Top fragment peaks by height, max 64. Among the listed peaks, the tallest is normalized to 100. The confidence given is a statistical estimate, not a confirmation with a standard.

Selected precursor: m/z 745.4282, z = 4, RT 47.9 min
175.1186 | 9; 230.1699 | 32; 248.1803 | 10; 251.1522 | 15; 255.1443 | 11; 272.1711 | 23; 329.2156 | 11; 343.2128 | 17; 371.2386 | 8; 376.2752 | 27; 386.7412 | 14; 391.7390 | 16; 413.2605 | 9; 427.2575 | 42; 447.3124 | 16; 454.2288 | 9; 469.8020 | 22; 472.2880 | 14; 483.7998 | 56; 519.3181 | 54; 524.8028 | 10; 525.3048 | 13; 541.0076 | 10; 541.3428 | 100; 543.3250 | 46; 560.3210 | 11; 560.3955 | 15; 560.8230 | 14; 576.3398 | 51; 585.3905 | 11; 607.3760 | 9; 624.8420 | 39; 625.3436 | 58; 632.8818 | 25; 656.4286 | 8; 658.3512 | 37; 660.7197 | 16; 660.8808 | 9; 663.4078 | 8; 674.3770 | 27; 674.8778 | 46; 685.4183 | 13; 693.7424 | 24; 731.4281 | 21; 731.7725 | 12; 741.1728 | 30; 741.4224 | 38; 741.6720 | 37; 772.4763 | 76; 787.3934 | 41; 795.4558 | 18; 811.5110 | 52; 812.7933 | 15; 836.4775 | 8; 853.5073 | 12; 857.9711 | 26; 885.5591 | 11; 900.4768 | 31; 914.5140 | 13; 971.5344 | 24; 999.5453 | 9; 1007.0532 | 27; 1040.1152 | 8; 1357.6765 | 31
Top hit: [TMT6plex]-RDALPALANLK[TMT6plex]PTC[Carbamidomethyl]VLEDATVPR (near certain)
Chemical formula: C125[13C]8H226N34[15N]2O38S; Bond coverage: 19 of 22; Protein's organism: Oceanidesulfovibrio marinus
Explained peaks:
- 541.3428: b11+++
- 483.7998: b7++
- 519.3181: b8++
- 811.5110: b11++
- 576.3398: b9++
- 543.3250: y5+
- 427.2575: b6++
- 787.3934: y7+
- 741.4224: prec-NH3++++ isotope
- 741.6720: prec-NH3++++ 2nd isotope
- 658.3512: y6+
- 230.1699: intact tag
- 1357.6765: y12+
- 900.4768: y8+
- 741.1728: prec-NH3++++
- 1007.0532: y16++
- 857.9711: y13++
- 632.8818: b10++
- 971.5344: y15++
- 693.7424: b15+++
- 272.1711: y2+
- 343.2128: b4++
- 660.7197: b14+++
- 391.7390: b5++
- 812.7933: b18+++
- 251.1522: b2++
- 472.2880: y4+
- 914.5140: y14++
- 685.4183: b4+
- 853.5073: b6+
- 255.1443: y2-NH3+
- 585.3905: int(NLK[TMT6plex])
- 175.1186: y1+
- 999.5453: y9+
- 607.3760: b13+++
- 371.2386: y3+
- 836.4775: b19+++
- 1040.1152: b15++
- 656.4286: int(ANLK[TMT6plex])
Likely interfering peptide: [TMT6plex]-VLDHTPGVAEVLPDIAK[TMT6plex], charge 3, m/z 744.77; its peaks: y1+ 376.2752, y2+ 447.3124, y3+ 560.3955, y5+ 772.4763, b5+ 795.4558, y6+ 885.5591

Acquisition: Source species: Oceanidesulfovibrio marinus. A sulfate-reducing bacterium isolated from deep-sea cold seep sediment was grown in sulfate-reducing medium with different added sulfur sources (sulfate, thiosulfate, sulfite, sulfide) or incubated in situ at a cold seep versus the laboratory, and its proteome was compared by TMT-labelled quantitative proteomics. The runs are high-pH reverse-phase fractions of a pooled TMT-labelled peptide mixture. Sample details: run type: fraction series; strain: CS1; material: cells. Digestion of the proteins employed trypsin. Measured on Q Exactive Plus (HCD).